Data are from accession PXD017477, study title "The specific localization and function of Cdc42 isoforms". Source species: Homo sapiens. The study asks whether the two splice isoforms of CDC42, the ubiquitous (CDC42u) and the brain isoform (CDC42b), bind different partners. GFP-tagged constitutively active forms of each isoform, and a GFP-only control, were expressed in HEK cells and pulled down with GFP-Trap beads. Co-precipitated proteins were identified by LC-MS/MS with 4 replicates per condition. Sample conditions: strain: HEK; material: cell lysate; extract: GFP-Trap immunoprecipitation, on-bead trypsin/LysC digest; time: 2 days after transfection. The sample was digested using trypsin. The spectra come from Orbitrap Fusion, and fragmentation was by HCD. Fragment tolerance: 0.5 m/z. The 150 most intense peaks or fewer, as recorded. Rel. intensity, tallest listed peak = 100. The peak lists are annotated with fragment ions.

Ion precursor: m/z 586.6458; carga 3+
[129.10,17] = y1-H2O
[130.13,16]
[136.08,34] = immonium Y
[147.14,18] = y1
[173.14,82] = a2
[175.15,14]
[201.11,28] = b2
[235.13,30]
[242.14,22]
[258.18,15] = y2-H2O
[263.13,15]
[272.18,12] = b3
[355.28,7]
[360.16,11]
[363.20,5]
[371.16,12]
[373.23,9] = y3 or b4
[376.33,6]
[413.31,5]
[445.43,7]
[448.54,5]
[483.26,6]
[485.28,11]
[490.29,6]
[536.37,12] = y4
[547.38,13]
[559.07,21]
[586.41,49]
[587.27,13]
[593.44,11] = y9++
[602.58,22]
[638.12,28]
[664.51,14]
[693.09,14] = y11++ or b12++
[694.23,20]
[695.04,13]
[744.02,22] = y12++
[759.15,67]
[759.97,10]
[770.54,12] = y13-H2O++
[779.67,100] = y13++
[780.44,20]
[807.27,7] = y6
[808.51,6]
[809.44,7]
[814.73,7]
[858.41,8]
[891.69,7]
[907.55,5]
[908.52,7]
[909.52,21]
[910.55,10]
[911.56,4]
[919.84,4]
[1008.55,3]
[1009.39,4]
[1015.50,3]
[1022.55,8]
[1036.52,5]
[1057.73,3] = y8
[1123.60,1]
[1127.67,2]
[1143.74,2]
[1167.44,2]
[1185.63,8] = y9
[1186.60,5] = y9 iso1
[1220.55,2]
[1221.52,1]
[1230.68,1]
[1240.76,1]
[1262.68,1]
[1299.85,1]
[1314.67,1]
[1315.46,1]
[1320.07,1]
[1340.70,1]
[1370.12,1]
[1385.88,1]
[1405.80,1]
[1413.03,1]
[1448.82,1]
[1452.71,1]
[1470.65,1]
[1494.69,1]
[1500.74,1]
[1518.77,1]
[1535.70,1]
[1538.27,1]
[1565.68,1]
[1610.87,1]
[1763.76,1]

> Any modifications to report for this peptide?
Negative.

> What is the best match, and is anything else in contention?
TVATSLQHLRDYPEK, 0.99

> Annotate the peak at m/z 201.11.
That's b2 at m/z 201.11, in other words the first 2 residues (TV), charge 1+.

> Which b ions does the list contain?
b2 and b3.

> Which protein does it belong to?
1-acyl-sn-glycerol-3-phosphate acyltransferase delta (AGPAT4, Q9NRZ5), residues 154 to 168.